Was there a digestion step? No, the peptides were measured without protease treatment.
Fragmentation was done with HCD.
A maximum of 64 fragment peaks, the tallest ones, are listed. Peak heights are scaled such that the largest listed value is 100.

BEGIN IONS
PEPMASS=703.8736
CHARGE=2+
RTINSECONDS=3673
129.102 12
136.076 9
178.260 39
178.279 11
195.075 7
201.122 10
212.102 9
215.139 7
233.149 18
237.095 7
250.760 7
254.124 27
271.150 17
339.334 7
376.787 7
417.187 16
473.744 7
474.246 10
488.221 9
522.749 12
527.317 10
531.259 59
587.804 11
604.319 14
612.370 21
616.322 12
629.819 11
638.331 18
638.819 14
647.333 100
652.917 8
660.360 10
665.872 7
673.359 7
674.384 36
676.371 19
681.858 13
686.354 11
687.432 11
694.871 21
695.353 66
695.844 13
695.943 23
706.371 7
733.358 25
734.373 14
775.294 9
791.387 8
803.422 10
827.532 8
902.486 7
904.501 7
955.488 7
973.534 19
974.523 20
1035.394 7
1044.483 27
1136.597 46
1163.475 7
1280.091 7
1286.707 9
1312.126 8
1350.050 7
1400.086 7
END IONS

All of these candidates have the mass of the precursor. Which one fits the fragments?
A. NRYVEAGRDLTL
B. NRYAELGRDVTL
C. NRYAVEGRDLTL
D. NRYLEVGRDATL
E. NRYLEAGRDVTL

It is C, NRYAVEGRDLTL.

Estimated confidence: firm
What each peak is: 233.149 is y2, 674.384 is y6, 803.422 is y7, 902.486 is y8, 973.534 is y9, 1136.597 is y10, 271.150 is b2, 604.319 is b5, 733.358 is b6, 473.744 is b8(2+), 531.259 is b9(2+), 587.804 is b10(2+), 638.331 is b11(2+), 215.139 is y2-H2O, 254.124 is b2-NH3, 417.187 is b3-NH3, 488.221 is b4-NH3, 1044.483 is b9-NH3, 522.749 is b9-NH3(2+), 629.819 is b11-NH3(2+), 694.871 is p-H2O(2+), 695.353 is p-NH3(2+), 136.076 is imm(Y)